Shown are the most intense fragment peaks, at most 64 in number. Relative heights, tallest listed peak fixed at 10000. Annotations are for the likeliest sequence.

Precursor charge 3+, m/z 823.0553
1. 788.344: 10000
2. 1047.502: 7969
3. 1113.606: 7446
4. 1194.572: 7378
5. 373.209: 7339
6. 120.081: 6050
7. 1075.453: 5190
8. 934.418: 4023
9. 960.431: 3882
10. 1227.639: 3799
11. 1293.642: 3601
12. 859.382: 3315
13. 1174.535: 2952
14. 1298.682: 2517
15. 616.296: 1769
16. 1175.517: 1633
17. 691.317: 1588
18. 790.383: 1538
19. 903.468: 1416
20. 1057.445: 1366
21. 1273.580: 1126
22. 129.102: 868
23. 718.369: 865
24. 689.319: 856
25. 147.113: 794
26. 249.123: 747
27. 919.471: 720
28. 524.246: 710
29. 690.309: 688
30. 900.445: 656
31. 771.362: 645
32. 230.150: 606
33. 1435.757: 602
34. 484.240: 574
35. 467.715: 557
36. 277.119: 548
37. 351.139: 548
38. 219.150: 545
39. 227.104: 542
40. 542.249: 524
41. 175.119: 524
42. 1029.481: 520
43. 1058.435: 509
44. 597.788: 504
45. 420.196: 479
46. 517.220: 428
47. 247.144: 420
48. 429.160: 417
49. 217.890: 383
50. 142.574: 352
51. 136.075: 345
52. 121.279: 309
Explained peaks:
m/z 147.113: y1 +K
m/z 373.209: y3 +PE
m/z 616.296: y5 +NE
m/z 788.344: y7 +GD
m/z 859.382: y8 +A
m/z 960.431: y9 +T
m/z 1075.453: y10 +D
m/z 1174.535: y11 +V
m/z 277.119: b2 +FE
m/z 934.418: b8
m/z 467.715: b8²⁺
m/z 1047.502: b9 +L
m/z 1194.572: b10 +F
m/z 597.788: b10²⁺
m/z 1293.642: b11 +V
m/z 129.102: y1-H2O
m/z 484.240: y4-H2O
m/z 1057.445: y10-H2O
m/z 1058.435: y10-NH3
m/z 249.123: a2
m/z 219.150: internal FV-CO
m/z 227.104: internal EP
m/z 230.150: internal TK
m/z 247.144: internal FV
m/z 429.160: internal PDSE
m/z 542.249: internal PDSEL
m/z 689.319: internal PDSELF
m/z 120.081: imm(F)
Interpretation: FETKPDSELFVVDTAGDNEPEK
Posterior probability: 99%
Theoretical neutral mass: 2466.1438 Da
Error: +0.1 ppm
Bond coverage: 12 of 21
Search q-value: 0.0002
Measured neutral mass: 2466.144 Da

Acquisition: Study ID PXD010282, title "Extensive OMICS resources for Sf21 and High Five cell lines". Species listed for the study: Spodoptera frugiperda and Trichoplusia ni. Recorded for this sample: strain: High Five; material: cells; extract: tryptic peptides, high pH reversed-phase prefractionated; method: MaxQuant Andromeda peak list, HCD FTMS. The protease used was trypsin. The software merged each recognised isotope cluster into one peak at charge 1.